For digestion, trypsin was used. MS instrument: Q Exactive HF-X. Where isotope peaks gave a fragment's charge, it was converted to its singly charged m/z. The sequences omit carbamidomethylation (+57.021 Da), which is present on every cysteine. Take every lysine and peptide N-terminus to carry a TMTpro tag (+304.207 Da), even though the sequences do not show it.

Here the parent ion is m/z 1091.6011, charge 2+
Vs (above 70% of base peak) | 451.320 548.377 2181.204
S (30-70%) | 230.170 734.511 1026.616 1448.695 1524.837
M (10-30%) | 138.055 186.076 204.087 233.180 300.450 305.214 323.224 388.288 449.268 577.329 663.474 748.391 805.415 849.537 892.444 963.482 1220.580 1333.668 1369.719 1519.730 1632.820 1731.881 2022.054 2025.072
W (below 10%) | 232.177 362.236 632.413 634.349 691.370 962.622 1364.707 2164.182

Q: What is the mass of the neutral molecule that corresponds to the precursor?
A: 2181.188 Da, the result of (m/z minus 1.00728) times 2.

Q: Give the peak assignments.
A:
451.320  y1
663.474  y3
734.511  y4
849.537  y5
962.622  y6
362.236  b1
449.268  b2
577.329  b4
634.349  b5
691.370  b6
748.391  b7
805.415  b8
892.444  b9
963.482  b10
1220.580  b12
1333.668  b13
1448.695  b14
1519.730  b15
1632.820  b16
1731.881  b17
305.214  tag ion

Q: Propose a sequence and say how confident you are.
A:
1) GSGAGGGGSAEQLDALVK (99%)

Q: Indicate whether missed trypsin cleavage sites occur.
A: No missed cleavages.

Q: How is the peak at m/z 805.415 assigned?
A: That peak, m/z 805.415, is b8: the first 8 residues (GSGAGGGG), charge 1+.

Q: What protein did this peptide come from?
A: Glutaredoxin-related protein 5, mitochondrial (GLRX5, Q86SX6), residues 33 to 50.

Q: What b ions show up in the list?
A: b1, b2, b4, b5, b6, b7, b8, b9, b10, b12, b13, b14, b15, b16 and b17.